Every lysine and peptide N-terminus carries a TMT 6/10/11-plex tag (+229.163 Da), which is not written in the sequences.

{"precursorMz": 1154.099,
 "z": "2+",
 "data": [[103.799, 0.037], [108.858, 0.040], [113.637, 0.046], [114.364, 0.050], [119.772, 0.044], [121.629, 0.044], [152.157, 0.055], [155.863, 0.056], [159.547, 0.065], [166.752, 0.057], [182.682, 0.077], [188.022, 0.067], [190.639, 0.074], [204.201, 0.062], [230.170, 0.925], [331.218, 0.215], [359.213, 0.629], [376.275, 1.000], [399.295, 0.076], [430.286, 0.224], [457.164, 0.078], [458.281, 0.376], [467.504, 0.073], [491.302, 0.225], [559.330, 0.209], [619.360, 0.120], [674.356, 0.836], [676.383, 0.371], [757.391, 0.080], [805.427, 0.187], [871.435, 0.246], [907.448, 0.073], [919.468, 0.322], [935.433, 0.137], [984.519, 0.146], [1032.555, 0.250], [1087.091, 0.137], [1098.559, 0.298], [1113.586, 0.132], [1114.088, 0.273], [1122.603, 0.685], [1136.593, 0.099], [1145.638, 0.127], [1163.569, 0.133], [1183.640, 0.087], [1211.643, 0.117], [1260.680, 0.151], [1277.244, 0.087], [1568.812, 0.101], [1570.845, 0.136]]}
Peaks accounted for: 230.170 -> cleaved tag; 331.218 -> a1; 359.213 -> b1; 376.275 -> y1; 430.286 -> a2; 458.281 -> b2; 491.302 -> y2; 559.330 -> b3; 619.360 -> y4; 674.356 -> b4; 676.383 -> y5; 757.391 -> b5-CH4SO; 805.427 -> y6; 871.435 -> b6-CH4SO; 919.468 -> y7; 935.433 -> b6; 984.519 -> b7-CH4SO; 1032.555 -> y8; 1098.559 -> b8-CH4SO; 1145.638 -> y9; 1211.643 -> b9-CH4SO
Suggested sequence: EVTDM(+15.99)NLNIINEGGADK
Certainty: secure
Also possible: nothing close
Chemical formula: C91[13C]8H165N23[15N]2O35S; From protein: Niban apoptosis regulator 2 (NIBAN2, A0A8I3NCX0); Neutral mass: 2306.183 Da; Residues the ladder does not order: M5-N6, L7-N8, G14-A15

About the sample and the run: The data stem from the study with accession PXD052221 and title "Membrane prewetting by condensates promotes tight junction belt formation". The sample analysed here came from Canis lupus familiaris. Conditions of this sample: strain: MDCK-II. The protease here was trypsin. Mass spectrometer: Orbitrap Fusion Lumos.